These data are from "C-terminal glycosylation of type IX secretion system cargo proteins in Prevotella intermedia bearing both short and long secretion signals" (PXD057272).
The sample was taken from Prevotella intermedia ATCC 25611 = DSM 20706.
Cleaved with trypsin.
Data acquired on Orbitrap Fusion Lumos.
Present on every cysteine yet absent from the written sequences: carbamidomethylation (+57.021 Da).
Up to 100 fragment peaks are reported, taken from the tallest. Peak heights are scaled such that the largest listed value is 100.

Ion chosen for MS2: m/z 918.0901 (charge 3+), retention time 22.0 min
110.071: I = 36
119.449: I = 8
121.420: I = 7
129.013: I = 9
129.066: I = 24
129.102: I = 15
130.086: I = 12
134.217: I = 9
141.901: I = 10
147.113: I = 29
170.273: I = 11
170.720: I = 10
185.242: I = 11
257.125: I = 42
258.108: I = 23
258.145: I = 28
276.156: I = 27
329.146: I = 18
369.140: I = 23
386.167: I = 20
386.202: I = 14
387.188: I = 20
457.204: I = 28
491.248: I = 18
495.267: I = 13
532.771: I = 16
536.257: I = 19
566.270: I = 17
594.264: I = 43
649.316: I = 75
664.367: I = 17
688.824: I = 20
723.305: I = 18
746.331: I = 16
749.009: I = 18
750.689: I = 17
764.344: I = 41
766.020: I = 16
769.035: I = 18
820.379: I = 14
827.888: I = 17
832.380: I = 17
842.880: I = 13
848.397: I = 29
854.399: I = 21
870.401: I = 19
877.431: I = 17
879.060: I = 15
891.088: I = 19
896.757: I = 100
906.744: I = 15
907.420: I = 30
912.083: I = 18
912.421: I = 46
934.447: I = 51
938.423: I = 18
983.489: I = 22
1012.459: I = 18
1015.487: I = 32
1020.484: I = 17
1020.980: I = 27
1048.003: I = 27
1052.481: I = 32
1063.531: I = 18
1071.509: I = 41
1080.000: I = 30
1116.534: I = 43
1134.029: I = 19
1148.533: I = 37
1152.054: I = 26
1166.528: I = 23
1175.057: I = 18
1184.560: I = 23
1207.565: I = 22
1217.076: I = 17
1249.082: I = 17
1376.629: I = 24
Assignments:
147.113 y1
276.156 y2
491.248 y4
649.316 y6
764.344 y7
877.431 y8
934.447 y9
1071.509 y10
536.257 y10^2
746.331 y14^2
1015.487 y19^2
1080.000 y20^2
1148.533 y21^2
129.066 b2
257.125 b3
386.167 b4
457.204 b5
594.264 b6
723.305 b7
907.420 b9
1063.531 b10
688.824 b13^2
938.423 b18^2
1052.481 b20^2
129.102 y1-H2O
130.086 y1-NH3
258.145 y2-H2O
386.202 y3-H2O
387.188 y3-NH3
983.489 y19-CH4SO^2
1048.003 y20-CH4SO^2
1116.534 y21-CH4SO^2
1175.057 y22-H2O^2
369.140 b4-NH3
832.380 b16-H2O^2
1166.528 b23-NH3^2
566.270 a6
896.757 precursor-CH4SO^3
912.083 precursor-H2O^3
912.421 precursor-NH3^3
1376.629 precursor^2
258.108 int QE
329.146 int AQE
110.071 imm(H)
First choice: GAQEAHEAIRPTDM[Oxidation]SAHGIDGTSQEK
Probability: 0.99
Other candidates: -
Mods: oxidation on M14
Theoretical neutral mass: 2751.2518 Da
Error: -1.2 ppm
Share of listed intensity explained: 70%
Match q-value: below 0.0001
Protein's organism: Prevotella intermedia